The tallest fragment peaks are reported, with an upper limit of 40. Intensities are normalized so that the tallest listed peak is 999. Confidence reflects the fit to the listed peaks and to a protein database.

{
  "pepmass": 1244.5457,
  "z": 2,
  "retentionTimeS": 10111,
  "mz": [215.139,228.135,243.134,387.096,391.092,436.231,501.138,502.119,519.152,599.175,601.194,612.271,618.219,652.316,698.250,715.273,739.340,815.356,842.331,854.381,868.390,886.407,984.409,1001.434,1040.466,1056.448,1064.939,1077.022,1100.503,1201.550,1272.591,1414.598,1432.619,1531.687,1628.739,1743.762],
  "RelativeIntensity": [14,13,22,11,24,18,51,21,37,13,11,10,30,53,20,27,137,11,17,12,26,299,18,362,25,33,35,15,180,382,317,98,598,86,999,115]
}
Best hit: ELVQC[Carbamidomethyl]DDPVC[Carbamidomethyl]ATVDFSSENFR - 99%
Modified residues: carbamidomethylation on C5 and carbamidomethylation on C10 | Molecular formula: C104H158N28O39S2 | Monoisotopic mass: 2487.0682 Da | Mass error: +3.5 ppm | Cleavages seen: 12 of 20 | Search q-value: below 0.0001 | From protein: M16 family peptidase, putative (BN1205_031390, B9QNA3) | Protein positions: 414-434 | Species: Toxoplasma gondii | Stretches of unproven order: E1-L2, V3-D6, S16-E18, N19-R21
Peak assignments:
| m/z | ion |
|---|---|
| 215.14 | a2 |
| 228.14 | VQ internal |
| 243.13 | b2 |
| 391.09 | C[Carbamidomethyl]DD internal |
| 436.23 | y3 |
| 519.15 | QC[Carbamidomethyl]DD internal |
| 739.34 | y6 |
| 842.33 | b7-H2O |
| 868.39 | y7-H2O |
| 886.41 | y7 |
| 984.41 | y8-NH3 |
| 1001.43 | y8 |
| 1064.94 | y18-H2O^2 |
| 1100.50 | y9 |
| 1201.55 | y10 |
| 1272.59 | y11 |
| 1414.60 | y12-H2O |
| 1432.62 | y12 |
| 1531.69 | y13 |
| 1628.74 | y14 |
| 1743.76 | y15 |

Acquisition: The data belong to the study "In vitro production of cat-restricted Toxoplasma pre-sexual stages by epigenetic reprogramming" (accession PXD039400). The study covers Homo sapiens and Toxoplasma gondii RH. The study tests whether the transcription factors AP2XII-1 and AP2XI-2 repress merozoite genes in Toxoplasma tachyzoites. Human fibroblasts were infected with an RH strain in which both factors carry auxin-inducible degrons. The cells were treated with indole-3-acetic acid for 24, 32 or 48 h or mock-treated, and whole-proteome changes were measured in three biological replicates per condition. Sample conditions: strain: RH AP2XII-1 mAID / AP2XI-2 mAID; material: infected human foreskin fibroblast cells; genotype: AP2XII-1 and AP2XI-2 conditional double knockdown (auxin-inducible degron); treatment: indole-3-acetic acid (AP2 depletion); time: 48 h; medium: DMEM with 10% fetal bovine serum. The sample was digested using trypsin. Instrument for these spectra: Q Exactive HF.